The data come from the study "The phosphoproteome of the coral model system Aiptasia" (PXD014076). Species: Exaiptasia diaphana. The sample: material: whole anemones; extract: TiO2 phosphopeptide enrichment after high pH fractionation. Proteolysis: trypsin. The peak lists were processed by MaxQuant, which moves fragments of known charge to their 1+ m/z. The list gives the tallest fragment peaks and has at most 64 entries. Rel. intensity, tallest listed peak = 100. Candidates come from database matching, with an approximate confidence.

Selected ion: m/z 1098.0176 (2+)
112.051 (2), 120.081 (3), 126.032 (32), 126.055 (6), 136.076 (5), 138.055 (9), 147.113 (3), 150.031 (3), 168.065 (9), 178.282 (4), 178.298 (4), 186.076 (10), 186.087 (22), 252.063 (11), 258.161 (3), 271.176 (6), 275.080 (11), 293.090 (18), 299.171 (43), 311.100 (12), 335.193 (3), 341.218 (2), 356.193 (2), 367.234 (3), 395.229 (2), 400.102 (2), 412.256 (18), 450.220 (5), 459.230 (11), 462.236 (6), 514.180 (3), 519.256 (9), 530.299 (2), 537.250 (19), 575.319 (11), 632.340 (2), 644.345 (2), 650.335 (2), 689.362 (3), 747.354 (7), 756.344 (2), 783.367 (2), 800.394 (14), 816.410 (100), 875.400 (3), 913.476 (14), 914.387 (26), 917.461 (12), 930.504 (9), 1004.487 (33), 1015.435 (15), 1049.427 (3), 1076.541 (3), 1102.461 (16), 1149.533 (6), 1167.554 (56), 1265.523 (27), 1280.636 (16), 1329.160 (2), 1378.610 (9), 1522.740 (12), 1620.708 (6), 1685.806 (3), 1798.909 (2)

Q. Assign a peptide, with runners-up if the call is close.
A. ANILYNQIYSTPS[Phospho]ISDSTK (prob. 99%)

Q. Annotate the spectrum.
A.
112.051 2 ?
120.081 3 ?
126.032 32 ?
126.055 6 ?
136.076 5 imm Y
138.055 9 ?
147.113 3 y1
150.031 3 ?
168.065 9 ?
178.282 4 ?
178.298 4 ?
186.076 10 ?
186.087 22 b2
252.063 11 ?
258.161 3 ?
271.176 6 a3
275.080 11 ?
293.090 18 ?
299.171 43 b3
311.100 12 ?
335.193 3 y3
341.218 2 internal-NIL
356.193 2 internal-NQI
367.234 3 ?
395.229 2 b4-NH3
400.102 2 ?
412.256 18 b4
450.220 5 y4
459.230 11 y9-H3PO4²⁺
462.236 6 ?
514.180 3 ?
519.256 9 internal-LYNQ
530.299 2 ?
537.250 19 y5
575.319 11 b5
632.340 2 ?
644.345 2 ?
650.335 2 y6
689.362 3 b6
747.354 7 ?
756.344 2 ?
783.367 2 ?
800.394 14 b7-NH3
816.410 100 y8-H3PO4
875.400 3 ?
913.476 14 b8-NH3
914.387 26 y8
917.461 12 y9-H3PO4
930.504 9 b8
1004.487 33 y10-H3PO4
1015.435 15 y9
1049.427 3 ?
1076.541 3 b9-NH3
1102.461 16 y10
1149.533 6 ?
1167.554 56 y11-H3PO4
1265.523 27 y11
1280.636 16 y12-H3PO4
1329.160 2 ?
1378.610 9 y12
1522.740 12 y14-H3PO4
1620.708 6 y14
1685.806 3 y15-H3PO4
1798.909 2 ?

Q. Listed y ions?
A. y1, y3, y4, y5, y6, y8, y9, y10, y11, y12 and y14.